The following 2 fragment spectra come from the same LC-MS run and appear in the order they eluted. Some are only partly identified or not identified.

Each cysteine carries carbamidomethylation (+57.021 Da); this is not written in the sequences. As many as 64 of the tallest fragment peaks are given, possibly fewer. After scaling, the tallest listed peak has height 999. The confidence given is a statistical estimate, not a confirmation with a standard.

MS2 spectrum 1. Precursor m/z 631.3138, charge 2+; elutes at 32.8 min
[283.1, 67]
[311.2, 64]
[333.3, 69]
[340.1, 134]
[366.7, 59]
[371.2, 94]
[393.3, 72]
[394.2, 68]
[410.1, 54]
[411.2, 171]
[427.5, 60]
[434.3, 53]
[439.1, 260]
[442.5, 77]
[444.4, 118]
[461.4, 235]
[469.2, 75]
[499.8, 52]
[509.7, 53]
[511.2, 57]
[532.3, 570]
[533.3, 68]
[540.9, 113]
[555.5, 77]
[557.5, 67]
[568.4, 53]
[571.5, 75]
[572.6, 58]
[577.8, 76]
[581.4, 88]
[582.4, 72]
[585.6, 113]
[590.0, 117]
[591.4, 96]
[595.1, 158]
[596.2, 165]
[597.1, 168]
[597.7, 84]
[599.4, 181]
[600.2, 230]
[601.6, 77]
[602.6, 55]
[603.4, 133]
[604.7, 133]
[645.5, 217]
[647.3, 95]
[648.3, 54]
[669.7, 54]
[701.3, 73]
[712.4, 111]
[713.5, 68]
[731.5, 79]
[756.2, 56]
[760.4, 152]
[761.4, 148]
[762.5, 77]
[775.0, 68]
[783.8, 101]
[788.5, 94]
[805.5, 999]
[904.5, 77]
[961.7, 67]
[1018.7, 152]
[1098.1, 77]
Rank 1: ENGGVCIAQSVK
Confidence: 99%
Fragment annotation: y3 333.3; y4 461.4; y5 532.3; y6 645.5; y7 805.5; y9 961.7; y10 1018.7; y4-NH3 444.4; y7-NH3 788.5; b6-H2O 599.4; b6-NH3 600.2; b7-H2O 712.4; y5+i 533.3

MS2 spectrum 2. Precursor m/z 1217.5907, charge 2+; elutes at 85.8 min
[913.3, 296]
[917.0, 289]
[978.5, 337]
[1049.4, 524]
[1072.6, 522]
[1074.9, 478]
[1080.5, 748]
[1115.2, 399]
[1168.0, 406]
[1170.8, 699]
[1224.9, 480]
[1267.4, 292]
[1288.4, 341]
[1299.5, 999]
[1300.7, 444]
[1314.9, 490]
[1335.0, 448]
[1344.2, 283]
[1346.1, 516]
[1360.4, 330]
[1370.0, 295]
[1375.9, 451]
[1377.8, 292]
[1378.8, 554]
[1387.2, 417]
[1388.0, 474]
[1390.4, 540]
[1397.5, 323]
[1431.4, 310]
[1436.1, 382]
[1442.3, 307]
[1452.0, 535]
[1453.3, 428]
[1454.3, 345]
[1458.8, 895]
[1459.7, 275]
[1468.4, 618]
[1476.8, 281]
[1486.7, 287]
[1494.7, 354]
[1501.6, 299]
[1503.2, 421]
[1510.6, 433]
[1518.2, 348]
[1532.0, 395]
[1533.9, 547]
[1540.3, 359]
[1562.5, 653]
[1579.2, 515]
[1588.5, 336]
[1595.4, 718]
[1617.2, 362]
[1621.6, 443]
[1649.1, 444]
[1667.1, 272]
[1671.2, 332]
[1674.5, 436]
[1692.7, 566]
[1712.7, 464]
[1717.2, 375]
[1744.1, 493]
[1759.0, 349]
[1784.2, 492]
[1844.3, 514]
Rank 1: no reliable match

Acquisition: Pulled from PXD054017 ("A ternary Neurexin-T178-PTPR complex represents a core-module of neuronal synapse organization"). The study's record names Mus musculus and Rattus norvegicus. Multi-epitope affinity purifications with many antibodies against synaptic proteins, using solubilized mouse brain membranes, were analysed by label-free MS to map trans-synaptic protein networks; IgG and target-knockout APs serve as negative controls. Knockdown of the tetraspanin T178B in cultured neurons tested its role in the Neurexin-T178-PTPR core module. Sample details: material: brain membrane fraction; treatment: affinity purification with anti-GRM4; method: Orbitrap Elite, CID top10. Cleaved with trypsin. Fragmentation method: CID. Expect fragment mass errors of up to 0.5 m/z.